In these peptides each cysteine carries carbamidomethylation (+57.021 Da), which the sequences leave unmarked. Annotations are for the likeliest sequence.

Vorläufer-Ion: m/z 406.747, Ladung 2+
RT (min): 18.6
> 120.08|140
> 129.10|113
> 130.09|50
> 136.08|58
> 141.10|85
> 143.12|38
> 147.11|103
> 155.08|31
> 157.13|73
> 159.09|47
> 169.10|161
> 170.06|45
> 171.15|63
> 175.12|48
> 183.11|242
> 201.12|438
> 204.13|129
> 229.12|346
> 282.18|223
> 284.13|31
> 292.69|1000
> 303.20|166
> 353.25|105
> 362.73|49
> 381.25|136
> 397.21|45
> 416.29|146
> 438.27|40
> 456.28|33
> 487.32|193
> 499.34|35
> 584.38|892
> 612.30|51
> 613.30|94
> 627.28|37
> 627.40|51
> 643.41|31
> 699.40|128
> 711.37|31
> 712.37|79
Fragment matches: 147.11 y(1), 204.13 y(2), 303.20 y(3), 416.29 y(4), 487.32 y(5), 584.38 y(6), 292.69 y(6)^2, 699.40 y(7), 229.12 b(2), 397.21 b(4), 129.10 y(1)-H2O, 130.09 y(1)-NH3, 201.12 a(2), 141.10 int PA-CO, 169.10 int PA, 282.18 int PAL, 284.13 int DPA, 381.25 int PALV, 438.27 int PALVG
Peptide: LDPALVGK (confidence 99%)
Modified residues: none; Molecular formula: C37H65N9O11; Explained intensity: 76%; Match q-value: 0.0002; Observed mass: 811.479 Da; Order not fixed by the main ion series: none

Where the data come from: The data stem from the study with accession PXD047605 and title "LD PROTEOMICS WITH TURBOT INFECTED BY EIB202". Derived from Scophthalmus maximus. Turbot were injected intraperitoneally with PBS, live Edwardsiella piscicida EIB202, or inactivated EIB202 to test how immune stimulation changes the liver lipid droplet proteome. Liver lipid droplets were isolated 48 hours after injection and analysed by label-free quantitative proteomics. The protease here was trypsin. Spectra were recorded on Q Exactive HF using HCD fragmentation.